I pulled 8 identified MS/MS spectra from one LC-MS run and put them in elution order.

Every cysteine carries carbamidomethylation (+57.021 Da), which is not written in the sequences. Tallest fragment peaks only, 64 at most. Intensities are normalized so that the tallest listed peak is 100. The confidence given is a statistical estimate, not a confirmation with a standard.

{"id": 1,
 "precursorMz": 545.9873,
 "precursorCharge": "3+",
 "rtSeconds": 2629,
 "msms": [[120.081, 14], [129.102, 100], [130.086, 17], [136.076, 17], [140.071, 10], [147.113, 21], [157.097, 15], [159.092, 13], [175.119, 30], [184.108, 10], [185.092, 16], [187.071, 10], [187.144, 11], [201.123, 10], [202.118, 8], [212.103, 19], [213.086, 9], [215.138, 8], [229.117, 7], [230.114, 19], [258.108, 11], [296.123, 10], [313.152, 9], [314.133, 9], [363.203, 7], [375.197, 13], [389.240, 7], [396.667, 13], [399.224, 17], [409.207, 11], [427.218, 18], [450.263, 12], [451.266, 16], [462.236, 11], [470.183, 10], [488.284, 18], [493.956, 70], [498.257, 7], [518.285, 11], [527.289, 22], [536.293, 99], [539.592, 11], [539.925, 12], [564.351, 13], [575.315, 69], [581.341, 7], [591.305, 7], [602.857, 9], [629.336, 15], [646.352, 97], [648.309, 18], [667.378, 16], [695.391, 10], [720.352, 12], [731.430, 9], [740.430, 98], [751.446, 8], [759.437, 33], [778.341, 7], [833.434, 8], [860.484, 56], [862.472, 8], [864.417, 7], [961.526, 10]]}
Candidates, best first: {"GVPVRVELGPKDLEK": "probable"}
Mods: none; Species: Nasonia vitripennis; Observed mass: 1634.940 Da
Assigned peaks:
* 129.102 = a(2)
* 130.086 = y(1)-NH3
* 147.113 = y(1)
* 157.097 = b(2)
* 389.240 = y(3)
* 399.224 = int(VELG)
* 450.263 = y(8)^2
* 493.956 = y(13)^3
* 581.341 = int(PVRVE)
* 731.430 = y(13)-H2O^2
* 740.430 = y(13)^2
Looks chimeric with: QTTLASLAER (2+, m/z 545.30): y(1) 175.119, b(2) 230.114, y(3) 375.197, y(4) 488.284, y(5) 575.315, y(6) 646.352, y(7) 759.437, y(8) 860.484, y(9) 961.526

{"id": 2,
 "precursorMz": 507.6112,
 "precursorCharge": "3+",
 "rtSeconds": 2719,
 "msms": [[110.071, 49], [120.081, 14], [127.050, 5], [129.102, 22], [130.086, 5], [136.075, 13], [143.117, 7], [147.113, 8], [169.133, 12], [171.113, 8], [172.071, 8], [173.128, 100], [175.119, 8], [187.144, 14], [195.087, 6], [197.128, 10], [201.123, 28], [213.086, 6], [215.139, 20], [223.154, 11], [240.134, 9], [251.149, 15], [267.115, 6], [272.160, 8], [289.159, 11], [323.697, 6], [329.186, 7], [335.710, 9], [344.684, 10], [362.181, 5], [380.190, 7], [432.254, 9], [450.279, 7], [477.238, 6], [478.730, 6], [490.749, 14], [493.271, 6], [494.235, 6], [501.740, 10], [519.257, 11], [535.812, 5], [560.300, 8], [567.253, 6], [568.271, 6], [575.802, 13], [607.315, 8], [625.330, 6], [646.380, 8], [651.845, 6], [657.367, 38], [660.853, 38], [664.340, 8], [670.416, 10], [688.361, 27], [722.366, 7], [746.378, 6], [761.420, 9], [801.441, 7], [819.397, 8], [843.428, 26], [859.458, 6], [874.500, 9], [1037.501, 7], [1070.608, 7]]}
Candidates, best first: {"SIAVLGHGEPGASLGR": "secure"}
Mods: none; Species: Nasonia vitripennis; Observed mass: 1519.812 Da
Assigned peaks:
* 110.071 = H immonium
* 143.117 = int(AV-CO)
* 171.113 = int(AV)
* 173.128 = a(2)
* 175.119 = y(1)
* 195.087 = int(GH)
* 201.123 = b(2)
* 272.160 = b(3)
* 329.186 = y(7)^2
* 432.254 = y(4)
* 490.749 = y(10)^2
* 519.257 = y(11)^2
* 575.802 = y(12)^2
* 625.330 = y(13)^2
* 651.845 = y(14)-H2O^2
* 657.367 = y(7)
* 660.853 = y(14)^2
* 843.428 = y(9)
* 1037.501 = y(11)

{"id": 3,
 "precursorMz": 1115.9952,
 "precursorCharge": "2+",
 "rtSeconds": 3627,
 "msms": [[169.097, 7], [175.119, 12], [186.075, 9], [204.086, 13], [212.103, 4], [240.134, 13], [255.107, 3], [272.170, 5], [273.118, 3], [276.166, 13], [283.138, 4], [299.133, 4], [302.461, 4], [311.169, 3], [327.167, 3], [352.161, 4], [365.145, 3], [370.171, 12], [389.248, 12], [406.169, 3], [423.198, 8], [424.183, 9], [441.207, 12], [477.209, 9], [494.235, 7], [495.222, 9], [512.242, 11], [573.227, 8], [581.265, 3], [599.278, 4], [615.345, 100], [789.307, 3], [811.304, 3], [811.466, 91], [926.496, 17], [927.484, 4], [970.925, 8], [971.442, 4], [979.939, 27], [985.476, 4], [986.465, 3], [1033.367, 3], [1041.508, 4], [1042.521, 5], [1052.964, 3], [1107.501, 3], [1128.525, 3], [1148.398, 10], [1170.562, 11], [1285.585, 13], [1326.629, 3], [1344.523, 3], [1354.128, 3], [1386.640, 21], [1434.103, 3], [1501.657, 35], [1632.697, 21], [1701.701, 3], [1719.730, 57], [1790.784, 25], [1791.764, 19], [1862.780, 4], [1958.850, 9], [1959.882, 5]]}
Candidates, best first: {"ASNPAASMDTDEDDPVPEITR": "secure"}
Mods: none; Species: Nasonia vitripennis; Observed mass: 2229.976 Da
Assigned peaks:
* 169.097 = int(PA)
* 175.119 = y(1)
* 212.103 = int(NP)
* 240.134 = int(PAA)
* 255.107 = b(3)-H2O
* 273.118 = b(3)
* 276.166 = y(2)
* 283.138 = int(NPA)
* 299.133 = int(SNP)
* 327.167 = int(PAAS)
* 352.161 = b(4)-H2O
* 370.171 = b(4)
* 389.248 = y(3)
* 423.198 = b(5)-H2O
* 424.183 = b(5)-NH3
* 441.207 = b(5)
* 494.235 = b(6)-H2O
* 495.222 = b(6)-NH3
* 512.242 = b(6)
* 573.227 = int(PAASMD)
* 581.265 = b(7)-H2O
* 599.278 = b(7)
* 615.345 = y(5)
* 811.466 = y(7)
* 926.496 = y(8)
* 970.925 = y(18)-H2O^2
* 979.939 = y(18)^2
* 1041.508 = y(9)
* 1170.562 = y(10)
* 1285.585 = y(11)
* 1386.640 = y(12)
* 1501.657 = y(13)
* 1632.697 = y(14)
* 1701.701 = y(15)-H2O
* 1719.730 = y(15)
* 1790.784 = y(16)
* 1958.850 = y(18)

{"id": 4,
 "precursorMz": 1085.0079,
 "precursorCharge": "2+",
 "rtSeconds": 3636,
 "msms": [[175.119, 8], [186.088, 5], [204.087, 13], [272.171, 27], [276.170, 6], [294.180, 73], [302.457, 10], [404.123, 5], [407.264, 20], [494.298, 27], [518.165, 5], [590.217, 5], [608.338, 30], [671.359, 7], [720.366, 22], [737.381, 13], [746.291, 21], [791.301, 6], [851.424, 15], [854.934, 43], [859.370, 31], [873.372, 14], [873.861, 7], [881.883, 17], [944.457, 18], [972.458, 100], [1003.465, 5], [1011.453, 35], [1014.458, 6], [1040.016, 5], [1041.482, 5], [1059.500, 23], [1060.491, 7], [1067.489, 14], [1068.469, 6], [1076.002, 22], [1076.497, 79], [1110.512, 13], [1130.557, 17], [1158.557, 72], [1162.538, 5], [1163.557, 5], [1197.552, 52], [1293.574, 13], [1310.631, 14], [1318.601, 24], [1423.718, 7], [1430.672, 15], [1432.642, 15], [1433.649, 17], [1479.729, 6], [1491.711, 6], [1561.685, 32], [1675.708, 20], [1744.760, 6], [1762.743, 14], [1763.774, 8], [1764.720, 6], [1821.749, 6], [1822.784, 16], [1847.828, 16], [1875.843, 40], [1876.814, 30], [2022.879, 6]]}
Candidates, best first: {"GQCDRELISVCNENSLFK": "secure"}
Mods: only the fixed ones; Species: Nasonia vitripennis; Observed mass: 2168.001 Da
Assigned peaks:
* 186.088 = b(2)
* 276.170 = y(2)-H2O
* 294.180 = y(2)
* 404.123 = int(QCD)
* 407.264 = y(3)
* 494.298 = y(4)
* 518.165 = int(CNEN)
* 608.338 = y(5)
* 720.366 = y(6)-NH3
* 737.381 = y(6)
* 746.291 = b(6)
* 851.424 = y(7)
* 854.934 = y(14)^2
* 859.370 = b(7)
* 873.372 = b(15)-NH3^2
* 881.883 = b(15)^2
* 944.457 = a(8)
* 972.458 = b(8)
* 1011.453 = y(8)
* 1041.482 = b(9)-H2O
* 1059.500 = b(9)
* 1076.002 = p-H2O^2
* 1076.497 = p-NH3^2
* 1110.512 = y(9)
* 1130.557 = a(10)
* 1158.557 = b(10)
* 1197.552 = y(10)
* 1310.631 = y(11)
* 1318.601 = b(11)
* 1423.718 = y(12)
* 1432.642 = b(12)
* 1433.649 = b(12)+i
* 1561.685 = b(13)
* 1675.708 = b(14)
* 1744.760 = b(15)-H2O
* 1762.743 = b(15)
* 1847.828 = a(16)
* 1875.843 = b(16)
* 2022.879 = b(17)

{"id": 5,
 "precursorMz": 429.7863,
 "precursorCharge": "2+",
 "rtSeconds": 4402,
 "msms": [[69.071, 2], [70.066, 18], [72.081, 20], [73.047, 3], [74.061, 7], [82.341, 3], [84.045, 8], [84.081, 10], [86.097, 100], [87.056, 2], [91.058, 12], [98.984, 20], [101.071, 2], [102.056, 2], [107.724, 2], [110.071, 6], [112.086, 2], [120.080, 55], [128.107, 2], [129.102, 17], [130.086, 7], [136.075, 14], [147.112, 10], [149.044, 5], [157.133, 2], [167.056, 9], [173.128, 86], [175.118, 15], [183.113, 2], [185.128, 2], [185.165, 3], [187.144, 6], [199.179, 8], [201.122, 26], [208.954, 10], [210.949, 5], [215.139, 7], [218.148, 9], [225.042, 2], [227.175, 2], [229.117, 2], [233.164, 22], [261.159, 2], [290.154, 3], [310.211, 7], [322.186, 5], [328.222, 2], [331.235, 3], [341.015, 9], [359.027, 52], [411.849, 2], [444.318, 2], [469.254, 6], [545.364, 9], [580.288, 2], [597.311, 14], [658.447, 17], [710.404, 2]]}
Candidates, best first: {"SILTLLAK": "secure"}
Mods: none; Species: Nasonia vitripennis; Observed mass: 857.558 Da
Assigned peaks:
* 74.061 = T immonium
* 84.081 = K-NH3 immonium
* 86.097 = L/I immonium
* 129.102 = y(1)-H2O
* 130.086 = y(1)-NH3
* 147.112 = y(1)
* 173.128 = a(2)
* 183.113 = b(2)-H2O
* 201.122 = b(2)
* 218.148 = y(2)
* 310.211 = int(ILT-H2O)
* 328.222 = int(ILT)
* 331.235 = y(3)
* 444.318 = y(4)
* 545.364 = y(5)
* 658.447 = y(6)

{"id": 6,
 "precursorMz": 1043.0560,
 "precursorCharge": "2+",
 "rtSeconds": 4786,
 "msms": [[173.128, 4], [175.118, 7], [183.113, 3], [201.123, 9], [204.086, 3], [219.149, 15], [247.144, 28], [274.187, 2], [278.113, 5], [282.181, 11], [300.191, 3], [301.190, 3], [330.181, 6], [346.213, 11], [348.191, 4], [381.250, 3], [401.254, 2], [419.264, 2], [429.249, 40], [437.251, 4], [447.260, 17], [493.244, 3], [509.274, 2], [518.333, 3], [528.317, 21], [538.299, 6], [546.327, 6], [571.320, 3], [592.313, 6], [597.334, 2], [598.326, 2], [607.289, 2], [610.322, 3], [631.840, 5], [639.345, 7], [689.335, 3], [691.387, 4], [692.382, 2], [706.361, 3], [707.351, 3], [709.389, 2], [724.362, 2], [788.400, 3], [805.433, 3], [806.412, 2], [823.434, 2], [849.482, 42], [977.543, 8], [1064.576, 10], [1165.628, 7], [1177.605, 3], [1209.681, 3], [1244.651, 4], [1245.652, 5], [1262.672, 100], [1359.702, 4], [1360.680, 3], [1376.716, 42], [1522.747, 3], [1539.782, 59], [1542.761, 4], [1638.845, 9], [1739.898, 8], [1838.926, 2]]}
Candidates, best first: {"FVVTVYNPTSQPLTTYVR": "secure"}
Mods: none; Observed mass: 2084.097 Da
Assigned peaks:
* 173.128 = int(VT-CO)
* 175.118 = y(1)
* 183.113 = int(VT-H2O)
* 201.123 = int(VT)
* 219.149 = a(2)
* 247.144 = b(2)
* 274.187 = y(2)
* 278.113 = int(YN)
* 282.181 = int(VVT-H2O)
* 300.191 = int(VVT)
* 346.213 = b(3)
* 419.264 = a(4)
* 429.249 = b(4)-H2O
* 437.251 = y(3)
* 447.260 = b(4)
* 518.333 = a(5)
* 528.317 = b(5)-H2O
* 538.299 = y(4)
* 546.327 = b(5)
* 631.840 = y(11)^2
* 639.345 = y(5)
* 691.387 = b(6)-H2O
* 709.389 = b(6)
* 805.433 = b(7)-H2O
* 806.412 = b(7)-NH3
* 823.434 = b(7)
* 849.482 = y(7)
* 977.543 = y(8)
* 1064.576 = y(9)
* 1165.628 = y(10)
* 1244.651 = y(11)-H2O
* 1245.652 = y(11)-NH3
* 1262.672 = y(11)
* 1359.702 = y(12)-NH3
* 1376.716 = y(12)
* 1522.747 = y(13)-NH3
* 1539.782 = y(13)
* 1638.845 = y(14)
* 1739.898 = y(15)

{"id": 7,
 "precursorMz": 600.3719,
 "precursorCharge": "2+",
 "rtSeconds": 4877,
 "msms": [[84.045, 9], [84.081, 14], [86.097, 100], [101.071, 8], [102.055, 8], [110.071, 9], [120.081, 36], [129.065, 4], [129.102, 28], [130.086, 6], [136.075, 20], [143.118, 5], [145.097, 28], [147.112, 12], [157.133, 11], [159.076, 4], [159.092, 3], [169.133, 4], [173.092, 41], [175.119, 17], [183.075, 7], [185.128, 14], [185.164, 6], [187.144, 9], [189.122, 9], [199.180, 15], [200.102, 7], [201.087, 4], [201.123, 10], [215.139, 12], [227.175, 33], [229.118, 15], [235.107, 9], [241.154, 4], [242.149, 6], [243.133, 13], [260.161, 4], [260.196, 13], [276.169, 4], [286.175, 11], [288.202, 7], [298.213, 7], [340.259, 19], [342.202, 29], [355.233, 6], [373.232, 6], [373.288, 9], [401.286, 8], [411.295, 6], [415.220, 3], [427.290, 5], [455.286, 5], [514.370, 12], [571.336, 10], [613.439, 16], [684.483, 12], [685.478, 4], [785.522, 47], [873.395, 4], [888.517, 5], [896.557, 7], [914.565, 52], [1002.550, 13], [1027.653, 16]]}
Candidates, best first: {"TAIETAVLLLR": "secure"}
Mods: none; Species: Nasonia vitripennis; Observed mass: 1198.729 Da
Assigned peaks:
* 84.045 = E-H2O immonium
* 86.097 = L/I immonium
* 102.055 = E immonium
* 145.097 = a(2)
* 157.133 = int(AI-CO)
* 173.092 = b(2)
* 175.119 = y(1)
* 185.128 = int(AI)
* 199.180 = int(LL-CO)
* 215.139 = int(IE-CO)
* 227.175 = int(LL)
* 243.133 = int(IE)
* 286.175 = b(3)
* 288.202 = y(2)
* 340.259 = int(LLL)
* 401.286 = y(3)
* 415.220 = b(4)
* 514.370 = y(4)
* 613.439 = y(5)
* 785.522 = y(7)
* 896.557 = y(8)-H2O
* 914.565 = y(8)
* 1027.653 = y(9)

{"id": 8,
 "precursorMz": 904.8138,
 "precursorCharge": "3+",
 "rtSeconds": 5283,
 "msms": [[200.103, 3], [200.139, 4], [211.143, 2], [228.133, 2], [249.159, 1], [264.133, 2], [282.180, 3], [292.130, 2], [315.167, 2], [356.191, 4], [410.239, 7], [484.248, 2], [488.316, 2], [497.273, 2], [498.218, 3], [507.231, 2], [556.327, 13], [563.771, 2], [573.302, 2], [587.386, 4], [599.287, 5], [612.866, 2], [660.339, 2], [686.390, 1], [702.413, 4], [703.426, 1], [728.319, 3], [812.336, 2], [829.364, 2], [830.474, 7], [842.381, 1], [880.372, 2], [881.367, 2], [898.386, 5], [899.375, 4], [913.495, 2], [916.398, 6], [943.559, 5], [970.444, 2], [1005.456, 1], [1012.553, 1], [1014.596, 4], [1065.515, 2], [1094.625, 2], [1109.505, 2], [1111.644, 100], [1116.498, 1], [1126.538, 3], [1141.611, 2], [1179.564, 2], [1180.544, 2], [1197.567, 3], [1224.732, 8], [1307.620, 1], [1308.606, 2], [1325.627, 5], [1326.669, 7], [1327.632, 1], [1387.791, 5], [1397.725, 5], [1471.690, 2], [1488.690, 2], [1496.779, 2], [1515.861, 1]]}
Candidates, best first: {"NLQQDETSPLAQYIPALQDVTLVR": "secure"}
Mods: none; Species: Nasonia vitripennis; Observed mass: 2711.420 Da
Assigned peaks:
* 200.103 = int(AQ)
* 200.139 = a(2)
* 211.143 = int(PL)
* 228.133 = b(2)
* 264.133 = int(QY-CO)
* 282.180 = int(PLA)
* 292.130 = int(QY)
* 356.191 = b(3)
* 410.239 = int(PLAQ)
* 484.248 = b(4)
* 488.316 = y(4)
* 556.327 = y(10)^2
* 573.302 = int(PLAQY)
* 587.386 = y(5)
* 599.287 = b(5)
* 612.866 = y(11)^2
* 686.390 = int(PLAQYI)
* 702.413 = y(6)
* 728.319 = b(6)
* 812.336 = b(7)-NH3
* 829.364 = b(7)
* 830.474 = y(7)
* 898.386 = b(8)-H2O
* 899.375 = b(8)-NH3
* 916.398 = b(8)
* 943.559 = y(8)
* 1014.596 = y(9)
* 1094.625 = y(10)-NH3
* 1109.505 = b(10)-NH3
* 1111.644 = y(10)
* 1126.538 = b(10)
* 1179.564 = b(11)-H2O
* 1180.544 = b(11)-NH3
* 1197.567 = b(11)
* 1224.732 = y(11)
* 1307.620 = b(12)-H2O
* 1308.606 = b(12)-NH3
* 1325.627 = b(12)
* 1387.791 = y(12)
* 1471.690 = b(13)-NH3
* 1488.690 = b(13)
* 1515.861 = y(13)

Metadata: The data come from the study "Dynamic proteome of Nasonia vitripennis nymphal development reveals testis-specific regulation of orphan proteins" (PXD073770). Organism of origin: Nasonia vitripennis. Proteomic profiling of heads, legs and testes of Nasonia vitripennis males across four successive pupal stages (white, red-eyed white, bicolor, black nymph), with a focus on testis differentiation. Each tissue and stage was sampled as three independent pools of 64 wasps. Digestion enzyme: trypsin. Acquired on Q Exactive HF.